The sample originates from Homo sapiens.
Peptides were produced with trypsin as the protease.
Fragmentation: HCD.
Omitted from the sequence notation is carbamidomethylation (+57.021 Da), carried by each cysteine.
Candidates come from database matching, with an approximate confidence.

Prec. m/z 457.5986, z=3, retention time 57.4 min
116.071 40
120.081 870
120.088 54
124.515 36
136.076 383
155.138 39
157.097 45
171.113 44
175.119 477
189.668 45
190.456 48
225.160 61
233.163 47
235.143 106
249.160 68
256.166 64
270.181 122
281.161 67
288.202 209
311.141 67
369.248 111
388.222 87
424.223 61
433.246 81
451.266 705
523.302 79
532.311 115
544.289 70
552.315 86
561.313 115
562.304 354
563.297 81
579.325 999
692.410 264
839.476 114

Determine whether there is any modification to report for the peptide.
Negative.

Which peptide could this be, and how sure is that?
LGVVYFLQYIR (prob. 0.99)

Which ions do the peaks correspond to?
120.081 (imm. F), 136.076 (imm. Y), 157.097 (GV internal), 171.113 (b2), 175.119 (y1), 256.166 (GVV internal), 270.181 (b3), 288.202 (y2), 311.141 (YF internal), 369.248 (b4), 424.223 (YFL internal), 451.266 (y3), 532.311 (b5), 561.313 (y4-H2O), 579.325 (y4), 692.410 (y5), 839.476 (y6)

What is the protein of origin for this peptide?
Protein sel-1 homolog 1 (SEL1L, Q9UBV2), residues 712 to 722.